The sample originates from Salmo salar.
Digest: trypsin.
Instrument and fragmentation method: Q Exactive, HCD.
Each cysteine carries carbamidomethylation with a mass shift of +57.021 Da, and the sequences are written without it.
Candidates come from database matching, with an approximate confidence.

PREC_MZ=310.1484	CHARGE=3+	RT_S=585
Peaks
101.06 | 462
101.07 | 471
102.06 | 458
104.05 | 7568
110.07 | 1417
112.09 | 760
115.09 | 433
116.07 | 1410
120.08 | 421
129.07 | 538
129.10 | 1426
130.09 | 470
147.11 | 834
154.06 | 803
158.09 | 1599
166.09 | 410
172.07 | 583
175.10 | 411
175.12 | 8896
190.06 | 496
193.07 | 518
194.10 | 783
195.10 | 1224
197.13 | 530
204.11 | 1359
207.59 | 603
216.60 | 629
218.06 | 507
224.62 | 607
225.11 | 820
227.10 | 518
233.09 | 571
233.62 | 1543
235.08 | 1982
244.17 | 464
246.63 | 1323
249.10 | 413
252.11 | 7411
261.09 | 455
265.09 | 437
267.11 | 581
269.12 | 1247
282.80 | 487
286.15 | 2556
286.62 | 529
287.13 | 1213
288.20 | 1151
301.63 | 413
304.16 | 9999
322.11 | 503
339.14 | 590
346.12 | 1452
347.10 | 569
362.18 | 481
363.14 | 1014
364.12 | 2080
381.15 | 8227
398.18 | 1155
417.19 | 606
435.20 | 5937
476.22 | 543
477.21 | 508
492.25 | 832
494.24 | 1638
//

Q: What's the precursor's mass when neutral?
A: It is 927.423 Da, since (m/z − 1.00728) × 3 gives that value.

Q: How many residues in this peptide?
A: 7 amino acid residues.

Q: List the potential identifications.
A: NHEIMER 0.95

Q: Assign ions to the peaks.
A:
  102.06 Imm-E
  104.05 Imm-M
  110.07 Imm-H
  112.09 Imm-R-NH3
  158.09 y1-NH3
  175.12 y1
  233.09 internal-ME-CO
  235.08 b2-NH3
  252.11 b2
  261.09 internal-ME
  286.15 y2-H2O
  287.13 y2-NH3
  304.16 y2
  363.14 b3-H2O
  364.12 b3-NH3
  381.15 b3
  417.19 y3-H2O
  435.20 y3
  476.22 b4-H2O
  477.21 b4-NH3
  494.24 b4

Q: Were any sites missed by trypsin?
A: Count: 0.

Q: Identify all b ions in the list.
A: b2, b3 and b4.

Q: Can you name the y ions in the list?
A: y1, y2 and y3.